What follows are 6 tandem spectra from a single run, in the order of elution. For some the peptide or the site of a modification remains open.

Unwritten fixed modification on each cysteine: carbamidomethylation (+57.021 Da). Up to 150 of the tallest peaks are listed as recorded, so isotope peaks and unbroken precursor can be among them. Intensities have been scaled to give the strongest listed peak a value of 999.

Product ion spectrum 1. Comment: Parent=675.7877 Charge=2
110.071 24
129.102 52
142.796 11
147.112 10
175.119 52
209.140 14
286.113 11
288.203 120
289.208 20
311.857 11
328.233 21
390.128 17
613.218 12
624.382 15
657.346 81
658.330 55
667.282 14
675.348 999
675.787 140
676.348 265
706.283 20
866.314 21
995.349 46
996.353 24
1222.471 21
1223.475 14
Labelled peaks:
175.12,y1
706.28,y5
866.31,y6
995.35,y7
1222.47,y10
667.28,parent-17^2
675.79,parent^2
996.35,y7 iso1
1223.48,y10 iso1
Likeliest peptide: KGAVECCPNCR (95%)
Precursor error: -2.2 ppm
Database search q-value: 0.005

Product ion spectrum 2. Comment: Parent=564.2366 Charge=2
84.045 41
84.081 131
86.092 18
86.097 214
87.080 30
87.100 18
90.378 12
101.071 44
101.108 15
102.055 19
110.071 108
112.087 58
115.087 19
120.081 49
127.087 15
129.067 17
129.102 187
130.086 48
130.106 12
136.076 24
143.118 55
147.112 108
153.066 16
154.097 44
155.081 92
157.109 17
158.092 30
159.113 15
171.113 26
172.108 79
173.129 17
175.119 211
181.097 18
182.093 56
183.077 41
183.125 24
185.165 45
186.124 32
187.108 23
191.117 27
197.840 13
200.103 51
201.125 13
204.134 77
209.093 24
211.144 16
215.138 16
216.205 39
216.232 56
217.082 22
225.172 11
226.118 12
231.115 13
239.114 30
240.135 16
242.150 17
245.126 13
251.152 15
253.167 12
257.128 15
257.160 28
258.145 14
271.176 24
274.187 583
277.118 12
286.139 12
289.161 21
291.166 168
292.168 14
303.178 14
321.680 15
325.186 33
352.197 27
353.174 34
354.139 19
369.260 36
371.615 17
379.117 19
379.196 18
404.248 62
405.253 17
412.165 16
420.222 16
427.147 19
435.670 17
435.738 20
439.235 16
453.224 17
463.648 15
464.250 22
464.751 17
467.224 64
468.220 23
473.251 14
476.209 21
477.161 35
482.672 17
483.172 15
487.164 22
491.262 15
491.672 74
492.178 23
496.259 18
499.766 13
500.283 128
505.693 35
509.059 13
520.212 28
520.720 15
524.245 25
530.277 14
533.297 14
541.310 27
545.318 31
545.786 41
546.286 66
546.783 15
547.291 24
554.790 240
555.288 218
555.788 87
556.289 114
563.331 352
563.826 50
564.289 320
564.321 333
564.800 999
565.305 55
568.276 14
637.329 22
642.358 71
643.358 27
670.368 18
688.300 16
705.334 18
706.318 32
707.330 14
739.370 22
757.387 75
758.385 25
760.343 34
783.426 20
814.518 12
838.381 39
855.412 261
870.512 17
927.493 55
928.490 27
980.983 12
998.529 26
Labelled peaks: no assignments
Likeliest peptide: unassigned
A peptide near this m/z would explain some peaks: QAGLDTHLSGK [z=2] - y1 147.11, b2 200.10, y2 204.13, y3 291.17, y4 404.25, y5 541.31, y6 642.36, y7 757.39, y9 927.49, y10 998.53

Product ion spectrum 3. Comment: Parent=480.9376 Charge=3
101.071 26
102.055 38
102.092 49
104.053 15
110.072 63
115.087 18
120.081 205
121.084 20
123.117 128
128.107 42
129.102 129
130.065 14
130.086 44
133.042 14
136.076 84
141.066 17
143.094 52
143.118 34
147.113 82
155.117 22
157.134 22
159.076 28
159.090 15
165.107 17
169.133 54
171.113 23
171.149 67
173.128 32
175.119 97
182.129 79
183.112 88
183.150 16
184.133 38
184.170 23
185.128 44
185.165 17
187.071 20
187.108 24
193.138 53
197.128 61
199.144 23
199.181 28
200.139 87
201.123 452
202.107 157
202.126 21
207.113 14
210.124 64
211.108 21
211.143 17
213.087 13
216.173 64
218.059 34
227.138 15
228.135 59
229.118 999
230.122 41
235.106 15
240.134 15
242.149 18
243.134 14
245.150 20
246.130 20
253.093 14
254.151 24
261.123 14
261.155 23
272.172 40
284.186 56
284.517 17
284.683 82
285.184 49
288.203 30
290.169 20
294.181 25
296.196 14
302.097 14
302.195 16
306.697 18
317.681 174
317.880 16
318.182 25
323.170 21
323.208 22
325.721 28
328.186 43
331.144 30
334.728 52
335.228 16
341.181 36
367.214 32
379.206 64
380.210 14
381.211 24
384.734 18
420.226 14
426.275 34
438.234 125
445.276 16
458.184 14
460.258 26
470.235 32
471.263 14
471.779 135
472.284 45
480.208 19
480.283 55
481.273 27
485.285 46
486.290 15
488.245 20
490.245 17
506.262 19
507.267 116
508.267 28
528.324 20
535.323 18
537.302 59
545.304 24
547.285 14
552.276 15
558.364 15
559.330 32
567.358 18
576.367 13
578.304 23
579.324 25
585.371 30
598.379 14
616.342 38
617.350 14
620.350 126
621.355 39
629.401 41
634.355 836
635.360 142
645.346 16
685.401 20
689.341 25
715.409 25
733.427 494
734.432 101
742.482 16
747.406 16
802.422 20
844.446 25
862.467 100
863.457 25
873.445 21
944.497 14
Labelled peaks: no assignments
Likeliest peptide: no reliable match

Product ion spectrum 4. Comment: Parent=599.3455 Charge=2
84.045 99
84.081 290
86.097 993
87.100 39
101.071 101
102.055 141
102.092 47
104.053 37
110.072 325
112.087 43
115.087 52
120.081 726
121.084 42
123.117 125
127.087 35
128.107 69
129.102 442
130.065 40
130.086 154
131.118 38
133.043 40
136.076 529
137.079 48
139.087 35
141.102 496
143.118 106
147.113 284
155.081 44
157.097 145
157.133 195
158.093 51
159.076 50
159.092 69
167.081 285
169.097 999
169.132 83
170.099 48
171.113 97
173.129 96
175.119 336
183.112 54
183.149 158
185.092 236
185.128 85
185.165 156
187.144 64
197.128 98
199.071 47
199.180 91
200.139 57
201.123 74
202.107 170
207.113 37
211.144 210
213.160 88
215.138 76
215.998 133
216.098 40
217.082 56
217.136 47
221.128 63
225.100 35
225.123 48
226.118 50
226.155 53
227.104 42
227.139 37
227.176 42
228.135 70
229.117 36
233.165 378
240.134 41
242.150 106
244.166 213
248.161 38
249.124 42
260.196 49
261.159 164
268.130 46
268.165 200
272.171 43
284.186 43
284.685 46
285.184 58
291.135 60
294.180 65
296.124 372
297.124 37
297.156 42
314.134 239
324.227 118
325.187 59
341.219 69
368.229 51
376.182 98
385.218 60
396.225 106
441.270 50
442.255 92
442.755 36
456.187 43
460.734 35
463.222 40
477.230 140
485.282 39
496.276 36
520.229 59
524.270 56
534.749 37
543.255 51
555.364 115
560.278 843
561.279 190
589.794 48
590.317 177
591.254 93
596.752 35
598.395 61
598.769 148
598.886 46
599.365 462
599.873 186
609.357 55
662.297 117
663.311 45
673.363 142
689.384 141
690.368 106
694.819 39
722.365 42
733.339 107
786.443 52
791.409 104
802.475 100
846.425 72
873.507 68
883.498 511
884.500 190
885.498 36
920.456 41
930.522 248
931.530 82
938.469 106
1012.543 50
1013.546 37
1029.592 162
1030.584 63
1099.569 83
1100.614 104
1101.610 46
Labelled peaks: no assignments
Likeliest peptide: unknown

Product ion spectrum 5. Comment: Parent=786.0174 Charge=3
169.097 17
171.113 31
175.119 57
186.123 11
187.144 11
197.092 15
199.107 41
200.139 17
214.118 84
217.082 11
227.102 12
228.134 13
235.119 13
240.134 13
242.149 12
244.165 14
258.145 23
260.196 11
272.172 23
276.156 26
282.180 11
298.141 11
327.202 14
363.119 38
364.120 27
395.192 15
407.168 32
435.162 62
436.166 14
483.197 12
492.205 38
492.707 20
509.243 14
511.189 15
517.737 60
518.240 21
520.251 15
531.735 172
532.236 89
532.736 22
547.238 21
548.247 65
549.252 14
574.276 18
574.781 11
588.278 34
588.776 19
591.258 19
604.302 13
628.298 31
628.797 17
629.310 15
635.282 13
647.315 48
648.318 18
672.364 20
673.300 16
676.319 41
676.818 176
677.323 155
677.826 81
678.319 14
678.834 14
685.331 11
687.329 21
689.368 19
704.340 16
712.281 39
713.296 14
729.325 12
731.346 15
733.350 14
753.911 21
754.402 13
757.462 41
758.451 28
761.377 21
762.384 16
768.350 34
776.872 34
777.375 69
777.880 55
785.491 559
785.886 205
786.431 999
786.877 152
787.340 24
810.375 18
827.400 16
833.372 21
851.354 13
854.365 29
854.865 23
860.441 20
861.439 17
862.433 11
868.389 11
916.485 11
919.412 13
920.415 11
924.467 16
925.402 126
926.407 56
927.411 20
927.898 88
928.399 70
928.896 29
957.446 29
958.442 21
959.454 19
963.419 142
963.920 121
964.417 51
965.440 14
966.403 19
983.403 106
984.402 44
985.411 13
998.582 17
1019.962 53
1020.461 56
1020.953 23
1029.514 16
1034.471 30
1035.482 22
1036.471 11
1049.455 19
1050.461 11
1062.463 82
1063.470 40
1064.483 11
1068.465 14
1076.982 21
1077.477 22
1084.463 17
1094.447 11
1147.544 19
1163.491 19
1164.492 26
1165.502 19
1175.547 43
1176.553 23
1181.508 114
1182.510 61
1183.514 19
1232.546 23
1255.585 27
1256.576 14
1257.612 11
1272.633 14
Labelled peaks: no assignments
Likeliest peptide: unassigned

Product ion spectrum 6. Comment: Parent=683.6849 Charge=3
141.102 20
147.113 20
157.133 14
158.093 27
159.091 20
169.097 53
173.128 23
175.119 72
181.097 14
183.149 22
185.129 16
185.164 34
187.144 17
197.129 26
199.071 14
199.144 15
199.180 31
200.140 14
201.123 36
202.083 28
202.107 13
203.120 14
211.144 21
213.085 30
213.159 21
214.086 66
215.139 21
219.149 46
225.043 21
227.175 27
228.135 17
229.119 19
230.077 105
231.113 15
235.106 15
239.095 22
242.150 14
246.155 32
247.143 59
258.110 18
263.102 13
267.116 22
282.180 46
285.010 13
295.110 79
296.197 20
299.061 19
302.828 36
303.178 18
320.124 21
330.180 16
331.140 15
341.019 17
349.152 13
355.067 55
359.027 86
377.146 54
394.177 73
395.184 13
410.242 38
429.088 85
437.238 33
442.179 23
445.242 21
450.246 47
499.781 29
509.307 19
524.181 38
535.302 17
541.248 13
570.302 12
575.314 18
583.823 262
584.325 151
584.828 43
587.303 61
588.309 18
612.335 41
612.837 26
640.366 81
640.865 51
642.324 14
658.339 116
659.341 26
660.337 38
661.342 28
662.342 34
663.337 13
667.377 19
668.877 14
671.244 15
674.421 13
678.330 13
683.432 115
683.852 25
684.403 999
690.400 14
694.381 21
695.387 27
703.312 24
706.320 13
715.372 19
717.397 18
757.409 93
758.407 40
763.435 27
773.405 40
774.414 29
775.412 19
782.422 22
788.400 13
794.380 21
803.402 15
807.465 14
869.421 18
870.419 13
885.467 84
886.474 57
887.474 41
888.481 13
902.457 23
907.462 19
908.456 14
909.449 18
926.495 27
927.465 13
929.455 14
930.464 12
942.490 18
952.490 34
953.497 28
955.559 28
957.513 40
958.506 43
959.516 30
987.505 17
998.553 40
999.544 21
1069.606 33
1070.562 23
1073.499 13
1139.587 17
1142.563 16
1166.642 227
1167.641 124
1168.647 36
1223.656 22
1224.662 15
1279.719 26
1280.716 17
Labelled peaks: no assignments
Likeliest peptide: unknown

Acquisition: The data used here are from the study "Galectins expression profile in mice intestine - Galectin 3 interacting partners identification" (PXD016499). Species: Mus musculus. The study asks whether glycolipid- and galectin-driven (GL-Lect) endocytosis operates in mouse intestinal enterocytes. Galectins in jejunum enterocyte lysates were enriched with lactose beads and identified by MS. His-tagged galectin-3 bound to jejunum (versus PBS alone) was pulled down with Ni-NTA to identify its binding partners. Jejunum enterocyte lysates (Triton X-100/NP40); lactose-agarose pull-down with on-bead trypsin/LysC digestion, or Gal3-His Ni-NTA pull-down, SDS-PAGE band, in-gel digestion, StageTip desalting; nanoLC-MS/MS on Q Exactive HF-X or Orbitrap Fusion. Protease: trypsin. Fragmentation used: HCD.